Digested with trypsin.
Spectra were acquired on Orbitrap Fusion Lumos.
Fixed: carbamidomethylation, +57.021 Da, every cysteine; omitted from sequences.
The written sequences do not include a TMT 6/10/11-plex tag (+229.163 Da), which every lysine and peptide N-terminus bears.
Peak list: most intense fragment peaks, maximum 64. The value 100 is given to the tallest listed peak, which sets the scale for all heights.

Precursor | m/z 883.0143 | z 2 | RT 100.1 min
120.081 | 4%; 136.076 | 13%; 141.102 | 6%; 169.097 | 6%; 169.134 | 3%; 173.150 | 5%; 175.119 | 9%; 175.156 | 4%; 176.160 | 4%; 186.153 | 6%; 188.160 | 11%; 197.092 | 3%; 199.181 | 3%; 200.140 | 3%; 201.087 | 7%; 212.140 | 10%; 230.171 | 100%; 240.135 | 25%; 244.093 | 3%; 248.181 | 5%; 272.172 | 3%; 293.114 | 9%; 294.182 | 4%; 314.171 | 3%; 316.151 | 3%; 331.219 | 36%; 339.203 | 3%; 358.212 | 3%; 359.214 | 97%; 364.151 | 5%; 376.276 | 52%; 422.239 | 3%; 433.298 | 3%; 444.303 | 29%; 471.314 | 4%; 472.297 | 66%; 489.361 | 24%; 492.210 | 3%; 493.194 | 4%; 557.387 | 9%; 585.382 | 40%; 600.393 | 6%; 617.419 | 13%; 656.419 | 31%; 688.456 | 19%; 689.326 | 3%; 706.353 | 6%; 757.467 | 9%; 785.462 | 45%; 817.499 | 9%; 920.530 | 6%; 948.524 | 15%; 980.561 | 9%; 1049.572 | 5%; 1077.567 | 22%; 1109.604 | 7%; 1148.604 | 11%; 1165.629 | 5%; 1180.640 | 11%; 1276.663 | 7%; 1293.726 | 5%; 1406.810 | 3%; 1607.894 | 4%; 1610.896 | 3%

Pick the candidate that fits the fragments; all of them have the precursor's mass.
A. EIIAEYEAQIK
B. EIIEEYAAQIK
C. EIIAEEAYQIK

A, that is, EIIAEYEAQIK.

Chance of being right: 99%
Peak labels:
ion	m/z
cleaved tag	230.171
b1	359.214
b2	472.297
y1	376.276
b5	785.462
b3	585.382
a1	331.219
b4	656.419
a2	444.303
y2	489.361
b7	1077.567
y4	688.456
b6	948.524
immonium Y	136.076
y3	617.419
b8	1148.604
y8	1180.640
y5	817.499
a3	557.387
y6	980.561
int. EY	293.114
a5	757.467
int. AE	201.087
y7	1109.604
b9	1276.663
a6	920.530
y3-NH3	600.393
y9	1293.726
a7	1049.572
int. AEY	364.151
int. AEYE	493.194
int. YEAQ	492.210
y10	1406.810
int. IAE	314.171